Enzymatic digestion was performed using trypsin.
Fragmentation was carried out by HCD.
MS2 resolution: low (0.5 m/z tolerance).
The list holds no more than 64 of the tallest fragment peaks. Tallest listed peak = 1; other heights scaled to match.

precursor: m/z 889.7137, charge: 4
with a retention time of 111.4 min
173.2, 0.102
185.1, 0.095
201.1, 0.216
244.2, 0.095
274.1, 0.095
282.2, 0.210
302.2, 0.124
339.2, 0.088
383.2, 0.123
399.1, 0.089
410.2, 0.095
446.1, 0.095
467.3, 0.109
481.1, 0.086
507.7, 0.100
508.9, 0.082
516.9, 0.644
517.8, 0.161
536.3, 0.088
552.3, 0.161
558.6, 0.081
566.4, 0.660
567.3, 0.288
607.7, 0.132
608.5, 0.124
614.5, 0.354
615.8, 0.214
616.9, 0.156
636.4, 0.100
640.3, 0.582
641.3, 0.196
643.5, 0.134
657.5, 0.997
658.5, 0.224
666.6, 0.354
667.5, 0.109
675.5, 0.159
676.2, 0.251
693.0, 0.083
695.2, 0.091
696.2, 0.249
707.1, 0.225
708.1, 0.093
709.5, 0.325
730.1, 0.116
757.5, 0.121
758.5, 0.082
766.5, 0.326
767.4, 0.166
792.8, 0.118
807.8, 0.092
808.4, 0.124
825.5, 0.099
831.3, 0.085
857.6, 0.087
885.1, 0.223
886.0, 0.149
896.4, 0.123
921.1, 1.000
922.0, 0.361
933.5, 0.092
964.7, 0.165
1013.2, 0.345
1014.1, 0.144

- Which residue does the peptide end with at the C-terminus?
  Arginine (R).

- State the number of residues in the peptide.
  The peptide has 34 residues.

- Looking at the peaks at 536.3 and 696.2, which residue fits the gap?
  gap=159.9; residue=cysteine (C) with carbamidomethylation; residue mass=160.0

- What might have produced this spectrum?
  {"VDALHC[+57.0215]PPAAVVTVTPSPEGVFSSLQAK[+57.0215]PSPSPR": "good, 90%"}

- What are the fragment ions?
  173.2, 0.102 ?
185.1, 0.095 ?
201.1, 0.216 ?
244.2, 0.095 ?
274.1, 0.095 ?
282.2, 0.210 ?
302.2, 0.124 ?
339.2, 0.088 ?
383.2, 0.123 ?
399.1, 0.089 b4
410.2, 0.095 ?
446.1, 0.095 ?
467.3, 0.109 ?
481.1, 0.086 ?
507.7, 0.100 ?
508.9, 0.082 ?
516.9, 0.644 b10++
517.8, 0.161 ?
536.3, 0.088 b5
552.3, 0.161 ?
558.6, 0.081 ?
566.4, 0.660 b11++
567.3, 0.288 ?
607.7, 0.132 ?
608.5, 0.124 ?
614.5, 0.354 y17+++
615.8, 0.214 b12++
616.9, 0.156 ?
636.4, 0.100 ?
640.3, 0.582 y6
641.3, 0.196 y6 iso1
643.5, 0.134 ?
657.5, 0.997 ?
658.5, 0.224 ?
666.6, 0.354 b13++
667.5, 0.109 ?
675.5, 0.159 ?
676.2, 0.251 ?
693.0, 0.083 ?
695.2, 0.091 ?
696.2, 0.249 b6
707.1, 0.225 ?
708.1, 0.093 ?
709.5, 0.325 y20+++
730.1, 0.116 y13++
757.5, 0.121 ?
758.5, 0.082 ?
766.5, 0.326 b15++
767.4, 0.166 ?
792.8, 0.118 ?
807.8, 0.092 ?
808.4, 0.124 y7-NH3 or y15++
825.5, 0.099 y7
831.3, 0.085 ?
857.6, 0.087 ?
885.1, 0.223 ?
886.0, 0.149 ?
896.4, 0.123 y8
921.1, 1.000 y17++
922.0, 0.361 ?
933.5, 0.092 ?
964.7, 0.165 y18++
1013.2, 0.345 y19++
1014.1, 0.144 ?

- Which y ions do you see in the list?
  y6, y7, y8, y13, y17, y18, y19 and y20.